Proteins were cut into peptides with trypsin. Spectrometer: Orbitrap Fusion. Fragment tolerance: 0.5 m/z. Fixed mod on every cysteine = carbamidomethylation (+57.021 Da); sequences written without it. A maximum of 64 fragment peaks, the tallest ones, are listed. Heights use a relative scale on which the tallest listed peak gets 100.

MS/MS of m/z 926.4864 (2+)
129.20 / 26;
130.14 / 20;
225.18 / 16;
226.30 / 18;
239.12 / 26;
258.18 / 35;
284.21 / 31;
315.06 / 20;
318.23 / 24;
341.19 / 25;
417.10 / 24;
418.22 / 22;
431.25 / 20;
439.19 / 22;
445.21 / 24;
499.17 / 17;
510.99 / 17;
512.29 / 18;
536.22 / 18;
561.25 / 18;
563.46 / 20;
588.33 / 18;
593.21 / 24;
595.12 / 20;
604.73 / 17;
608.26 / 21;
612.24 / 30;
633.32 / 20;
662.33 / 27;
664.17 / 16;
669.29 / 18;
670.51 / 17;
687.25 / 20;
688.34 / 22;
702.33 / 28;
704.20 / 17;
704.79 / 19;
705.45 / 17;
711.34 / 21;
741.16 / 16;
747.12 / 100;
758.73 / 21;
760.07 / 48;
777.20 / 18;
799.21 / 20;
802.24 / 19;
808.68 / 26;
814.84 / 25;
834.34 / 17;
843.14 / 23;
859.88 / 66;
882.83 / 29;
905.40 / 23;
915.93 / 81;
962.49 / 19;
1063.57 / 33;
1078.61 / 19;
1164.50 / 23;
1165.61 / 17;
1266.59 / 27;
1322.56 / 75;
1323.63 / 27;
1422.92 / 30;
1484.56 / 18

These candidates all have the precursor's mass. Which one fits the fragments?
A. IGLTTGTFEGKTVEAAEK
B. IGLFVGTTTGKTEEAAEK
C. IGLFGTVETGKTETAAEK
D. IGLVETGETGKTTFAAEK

Result: B, IGLFVGTTTGKTEEAAEK. Match counts for b and y ions: 4 for A, 12 for B, 6 for C and 5 for D.

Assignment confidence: 0.99
Ion assignments: 129.20 y1-H2O; 258.18 y2-H2O; 284.21 b3; 431.25 b4; 512.29 b5-H2O; 633.32 y12++; 688.34 b7; 711.34 y14++; 777.20 y7; 905.40 y8; 962.49 y9; 1063.57 y10; 1164.50 y11; 1165.61 y11 M+1; 1322.56 y13; 1323.63 y13 M+1